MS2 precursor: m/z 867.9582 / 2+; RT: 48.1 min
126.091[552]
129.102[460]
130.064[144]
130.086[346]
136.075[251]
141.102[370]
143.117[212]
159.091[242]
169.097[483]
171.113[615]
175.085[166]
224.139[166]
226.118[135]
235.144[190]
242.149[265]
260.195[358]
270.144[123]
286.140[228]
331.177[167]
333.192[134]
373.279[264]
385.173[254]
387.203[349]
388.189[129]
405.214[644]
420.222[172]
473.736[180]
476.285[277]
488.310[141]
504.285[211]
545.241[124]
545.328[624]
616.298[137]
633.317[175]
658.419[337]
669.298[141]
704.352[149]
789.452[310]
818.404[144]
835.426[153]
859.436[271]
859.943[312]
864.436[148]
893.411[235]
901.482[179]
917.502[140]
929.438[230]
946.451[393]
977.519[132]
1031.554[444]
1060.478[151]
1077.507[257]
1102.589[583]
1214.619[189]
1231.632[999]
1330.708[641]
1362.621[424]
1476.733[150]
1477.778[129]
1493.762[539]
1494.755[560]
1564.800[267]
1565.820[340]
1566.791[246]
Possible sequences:
1. [Acetyl]-KAYVEANQMLGDLIK, probability 90%
Elemental formula: C77H127N19O24S
Calculated monoisotopic mass: 1733.9022 Da
Matched intensity: 73%
Cleavages seen: 13 of 14
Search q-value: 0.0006
Precursor neutral mass: 1733.902 Da
Order not fixed by the main ion series: I14-K15
Ion assignments: 260.195 -> y2+, 373.279 -> y3+, 488.310 -> y4+, 545.328 -> y5+, 658.419 -> y6+, 789.452 -> y7+, 917.502 -> y8+, 1031.554 -> y9+, 1102.589 -> y10+, 1231.632 -> y11+, 1330.708 -> y12+, 1493.762 -> y13+, 1564.800 -> y14+, 171.113 -> b1+, 242.149 -> b2+, 405.214 -> b3+, 504.285 -> b4+, 633.317 -> b5+, 704.352 -> b6+, 818.404 -> b7+, 946.451 -> b8+, 473.736 -> b8++, 1077.507 -> b9+, 1362.621 -> b12+, 129.102 -> y1-H2O+, 130.086 -> y1-NH3+, 1214.619 -> y11-NH3+, 1476.733 -> y13-NH3+, 224.139 -> b2-H2O+, 387.203 -> b3-H2O+, 388.189 -> b3-NH3+, 616.298 -> b5-NH3+, 929.438 -> b8-NH3+, 1060.478 -> b9-NH3+, 143.117 -> a1+, 476.285 -> a4+, 859.436 -> prec-NH3++, 286.140 -> internal LGD, 136.075 -> immonium Y, 859.943 -> prec-NH3++ iso1, 1494.755 -> y13+ iso1

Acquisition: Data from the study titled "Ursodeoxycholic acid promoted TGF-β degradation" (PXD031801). The sample derives from Mus musculus. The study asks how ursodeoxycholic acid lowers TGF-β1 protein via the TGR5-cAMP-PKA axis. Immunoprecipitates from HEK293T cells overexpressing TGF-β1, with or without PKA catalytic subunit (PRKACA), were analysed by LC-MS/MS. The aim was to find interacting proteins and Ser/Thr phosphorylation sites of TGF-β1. Sample conditions: strain: HEK293T; material: immunoprecipitate from cells. Digested with trypsin. Run on Orbitrap Fusion Lumos, fragmented with HCD.